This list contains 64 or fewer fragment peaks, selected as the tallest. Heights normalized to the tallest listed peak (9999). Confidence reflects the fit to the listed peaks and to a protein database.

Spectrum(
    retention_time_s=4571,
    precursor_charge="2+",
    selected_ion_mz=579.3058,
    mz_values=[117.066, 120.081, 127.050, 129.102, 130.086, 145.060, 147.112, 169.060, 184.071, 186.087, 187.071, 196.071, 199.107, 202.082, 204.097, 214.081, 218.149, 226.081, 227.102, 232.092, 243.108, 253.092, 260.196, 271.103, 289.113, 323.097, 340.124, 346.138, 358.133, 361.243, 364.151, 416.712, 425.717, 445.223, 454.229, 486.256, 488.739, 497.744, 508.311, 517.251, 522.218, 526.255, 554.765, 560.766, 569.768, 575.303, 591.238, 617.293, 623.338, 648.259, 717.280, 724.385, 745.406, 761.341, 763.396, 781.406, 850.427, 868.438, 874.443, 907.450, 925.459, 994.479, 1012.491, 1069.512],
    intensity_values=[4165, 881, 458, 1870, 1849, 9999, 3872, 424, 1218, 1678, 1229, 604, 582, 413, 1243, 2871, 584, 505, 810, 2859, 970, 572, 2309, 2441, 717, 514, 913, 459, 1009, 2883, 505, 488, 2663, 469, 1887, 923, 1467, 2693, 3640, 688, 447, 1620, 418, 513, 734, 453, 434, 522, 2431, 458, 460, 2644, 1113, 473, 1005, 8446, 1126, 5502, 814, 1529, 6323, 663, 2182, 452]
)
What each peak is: y1-H2O+ at 129.102, y1-NH3+ at 130.086, y1+ at 147.112, y2+ at 218.149, y9++ at 486.256, y5+ at 575.303, y7+ at 745.406, y8+ at 874.443
Best match: VSPEGIIEDAK
Est. probability: 90%
Elemental formula: C50H84N12O19 | Mass error: -0.5 ppm | Matched intensity: 11% | From protein: Iron-sulfur cluster assembly scaffold protein IscU (VC_0749, Q9KTY1) | Protein positions: 47-57 | Precursor neutral mass: 1156.597 Da | Residues the ladder does not order: V1-S2, G5-I6, I7-D9

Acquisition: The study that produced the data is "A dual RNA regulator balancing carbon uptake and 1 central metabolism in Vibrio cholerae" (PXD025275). Material from Vibrio cholerae O1 biovar El Tor str. N16961 was analysed. Sample details: material: cell lysate immunoprecipitate; genotype: wild type with SPA-tagged vcdP over-expression plasmid; treatment: anti-FLAG pull-down; medium: LB; time: mid-log phase. Enzyme: trypsin. The mass spectrometer used was Q Exactive Plus, with HCD as the fragmentation method.